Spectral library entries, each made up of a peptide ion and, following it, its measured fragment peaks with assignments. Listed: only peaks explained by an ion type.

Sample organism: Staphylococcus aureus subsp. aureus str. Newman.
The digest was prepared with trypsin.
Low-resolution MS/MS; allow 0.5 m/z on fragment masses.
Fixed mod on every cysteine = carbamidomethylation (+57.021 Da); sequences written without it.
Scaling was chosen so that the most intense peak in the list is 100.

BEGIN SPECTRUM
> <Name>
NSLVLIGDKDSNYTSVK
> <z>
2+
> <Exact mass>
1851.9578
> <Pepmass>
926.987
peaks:
MZ: 297.25, i: 3, assignment: b3-H2O+
MZ: 315.14, i: 13, assignment: b3+
MZ: 397.34, i: 3, assignment: b4-NH3+
MZ: 414.25, i: 11, assignment: b4+
MZ: 434.25, i: 5, assignment: y4+
MZ: 509.37, i: 8, assignment: b5-H2O+
MZ: 527.40, i: 14, assignment: b5+
MZ: 622.56, i: 3, assignment: b6-H2O+
MZ: 623.50, i: 6, assignment: b6-NH3+
MZ: 664.00, i: 5, assignment: y12++
MZ: 680.47, i: 4, assignment: b7-NH3+
MZ: 720.67, i: 19, assignment: y13++
MZ: 770.07, i: 22, assignment: y14++
MZ: 780.40, i: 5, assignment: y7-H2O+
MZ: 798.46, i: 16, assignment: y7+
MZ: 799.52, i: 9, assignment: y7+ iso1
MZ: 826.64, i: 16, assignment: y15++
MZ: 870.02, i: 10, assignment: y16++
MZ: 913.53, i: 15, assignment: y8+
MZ: 914.55, i: 5, assignment: y8+ iso1
MZ: 918.30, i: 16, assignment: p-H2O++
MZ: 1041.55, i: 20, assignment: y9+
MZ: 1042.62, i: 12, assignment: y9+ iso1
MZ: 1055.57, i: 13, assignment: b10+
MZ: 1056.73, i: 5, assignment: b10+ iso1
MZ: 1139.66, i: 4, assignment: y10-NH3+
MZ: 1156.71, i: 10, assignment: y10+
MZ: 1157.65, i: 6, assignment: y10+ iso1
MZ: 1195.65, i: 5, assignment: y11-H2O+
MZ: 1213.64, i: 100, assignment: y11+
MZ: 1214.67, i: 49, assignment: y11+ iso1
MZ: 1256.75, i: 4, assignment: b12+
MZ: 1308.76, i: 3, assignment: y12-H2O+
MZ: 1309.77, i: 3, assignment: y12-NH3+
MZ: 1326.75, i: 36, assignment: y12+
MZ: 1327.77, i: 19, assignment: y12+ iso1
MZ: 1419.80, i: 4, assignment: b13+
MZ: 1439.80, i: 25, assignment: y13+
MZ: 1440.88, i: 18, assignment: y13+ iso1
MZ: 1538.89, i: 5, assignment: y14+
MZ: 1539.91, i: 3, assignment: y14+ iso1
END SPECTRUM
Reliability: very high, 99%

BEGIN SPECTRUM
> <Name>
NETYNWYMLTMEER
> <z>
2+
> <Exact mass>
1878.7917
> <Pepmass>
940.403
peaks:
MZ: 304.20, i: 6, assignment: y2+
MZ: 327.15, i: 7, assignment: b3-H2O+
MZ: 433.33, i: 15, assignment: y3+
MZ: 564.32, i: 42, assignment: y4+
MZ: 565.35, i: 9, assignment: y4+ iso1
MZ: 622.41, i: 8, assignment: b5+
MZ: 665.37, i: 80, assignment: y5+
MZ: 666.39, i: 17, assignment: y5+ iso1
MZ: 778.52, i: 48, assignment: y6+
MZ: 779.43, i: 16, assignment: y6+ iso1
MZ: 791.44, i: 26, assignment: b6-NH3+
MZ: 808.38, i: 25, assignment: b6+
MZ: 909.50, i: 90, assignment: y7+
MZ: 910.52, i: 29, assignment: y7+ iso1
MZ: 954.48, i: 17, assignment: b7-NH3+
MZ: 971.38, i: 10, assignment: b7+
MZ: 1054.66, i: 6, assignment: y8-H2O+
MZ: 1072.58, i: 100, assignment: y8+
MZ: 1073.54, i: 54, assignment: y8+ iso1
MZ: 1085.54, i: 12, assignment: b8-NH3+
MZ: 1102.67, i: 9, assignment: b8+
MZ: 1197.67, i: 12, assignment: b9-H2O+
MZ: 1198.59, i: 18, assignment: b9-NH3+
MZ: 1199.62, i: 15, assignment: b9-NH3+ iso1
MZ: 1215.66, i: 22, assignment: b9+
MZ: 1216.73, i: 10, assignment: b9+ iso1
MZ: 1258.67, i: 45, assignment: y9+
MZ: 1259.72, i: 28, assignment: y9+ iso1
MZ: 1299.62, i: 8, assignment: b10-NH3+
MZ: 1300.66, i: 6, assignment: b10-NH3+ iso1
MZ: 1316.71, i: 13, assignment: b10+
MZ: 1317.60, i: 9, assignment: b10+ iso1
MZ: 1372.69, i: 46, assignment: y10+
MZ: 1373.66, i: 26, assignment: y10+ iso1
MZ: 1430.75, i: 6, assignment: b11-NH3+
MZ: 1535.79, i: 23, assignment: y11+
MZ: 1536.74, i: 16, assignment: y11+ iso1
END SPECTRUM
Reliability: very high, 99%

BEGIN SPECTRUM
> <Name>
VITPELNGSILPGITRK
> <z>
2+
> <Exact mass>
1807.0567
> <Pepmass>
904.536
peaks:
MZ: 314.20, i: 2, assignment: b3+
MZ: 404.31, i: 2, assignment: y3+
MZ: 635.49, i: 3, assignment: b6-H2O+
MZ: 671.50, i: 39, assignment: y6+
MZ: 672.48, i: 16, assignment: y6+ iso1
MZ: 739.29, i: 14, assignment: y14-H2O++ or a7+
MZ: 748.19, i: 100, assignment: y14++
MZ: 784.52, i: 18, assignment: y7+
MZ: 785.56, i: 6, assignment: y7+ iso1
MZ: 789.86, i: 13, assignment: y15-H2O++
MZ: 798.74, i: 65, assignment: y15++
MZ: 895.82, i: 8, assignment: p-H2O++
MZ: 984.86, i: 3, assignment: y9+
MZ: 985.70, i: 2, assignment: y9+ iso1
MZ: 1006.78, i: 4, assignment: b10-H2O+
MZ: 1041.67, i: 8, assignment: y10+
MZ: 1042.69, i: 3, assignment: y10+ iso1
MZ: 1119.77, i: 7, assignment: b11-H2O+
MZ: 1155.86, i: 10, assignment: y11+
MZ: 1156.87, i: 6, assignment: y11+ iso1
MZ: 1268.89, i: 4, assignment: y12+
MZ: 1495.09, i: 12, assignment: y14+
MZ: 1496.08, i: 8, assignment: y14+ iso1
END SPECTRUM
Reliability: very high, 99%

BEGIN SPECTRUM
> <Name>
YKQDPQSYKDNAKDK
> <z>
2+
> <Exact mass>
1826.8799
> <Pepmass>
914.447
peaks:
MZ: 420.18, i: 5, assignment: b3+
MZ: 535.27, i: 39, assignment: b4+
MZ: 536.29, i: 9, assignment: b4+ iso1
MZ: 575.38, i: 6, assignment: y5+
MZ: 690.44, i: 19, assignment: y6+
MZ: 760.44, i: 35, assignment: b6+
MZ: 783.94, i: 17, assignment: b13++
MZ: 818.52, i: 19, assignment: y7+
MZ: 824.14, i: 16, assignment: y14-H2O++
MZ: 841.50, i: 49, assignment: b14++
MZ: 905.57, i: 34, assignment: p-H2O++
MZ: 1010.56, i: 13, assignment: b8+
MZ: 1068.58, i: 5, assignment: y9+
MZ: 1253.74, i: 22, assignment: b10+
MZ: 1275.79, i: 13, assignment: y11-H2O+
MZ: 1276.93, i: 11, assignment: y11-H2O+ iso1
MZ: 1293.63, i: 100, assignment: y11+
MZ: 1438.78, i: 5, assignment: b12+
MZ: 1439.77, i: 6, assignment: b12+ iso1
END SPECTRUM
Reliability: very high, 98%